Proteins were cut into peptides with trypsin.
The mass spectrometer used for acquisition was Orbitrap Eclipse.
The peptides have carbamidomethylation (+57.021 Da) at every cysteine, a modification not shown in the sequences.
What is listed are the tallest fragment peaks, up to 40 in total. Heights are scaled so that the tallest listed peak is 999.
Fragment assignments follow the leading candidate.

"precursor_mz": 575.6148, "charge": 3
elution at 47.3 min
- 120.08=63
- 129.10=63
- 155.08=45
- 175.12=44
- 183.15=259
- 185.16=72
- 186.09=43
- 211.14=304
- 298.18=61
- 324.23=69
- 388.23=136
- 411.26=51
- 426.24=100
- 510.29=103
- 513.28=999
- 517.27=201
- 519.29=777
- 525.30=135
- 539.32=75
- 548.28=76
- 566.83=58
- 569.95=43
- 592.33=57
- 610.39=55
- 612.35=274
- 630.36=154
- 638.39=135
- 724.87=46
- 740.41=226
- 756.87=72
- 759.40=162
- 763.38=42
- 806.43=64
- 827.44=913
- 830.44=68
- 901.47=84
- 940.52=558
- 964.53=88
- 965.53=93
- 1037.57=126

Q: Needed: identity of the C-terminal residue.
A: Residue: arginine (R).

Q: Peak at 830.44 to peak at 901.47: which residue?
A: A residue mass of 71.04, that of alanine (A), matches the observed gap of 71.03.

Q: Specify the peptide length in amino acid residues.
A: A total of 16 residues.

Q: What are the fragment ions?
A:
- y1 +R, 175.12
- y4 +AAA, 388.23
- y5 +E, 517.27
- y6 +L, 630.36
- y7 +E, 759.40
- y8 +A, 830.44
- y9 +A, 901.47
- y14^2+, 763.38
- y6-H2O, 612.35
- imm(F), 120.08

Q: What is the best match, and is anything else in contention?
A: QAFSDKM(ox)AAELEAAAR - 99%
Looks chimeric with: LPLSQVPGSPR, 2+, precursor 575.83. Ions: b2 211.14, b3 324.23, b4 411.26, y5 513.28, b5 539.32, b6 638.39, y7 740.41, y8 827.44, y9 940.52, y10 1037.57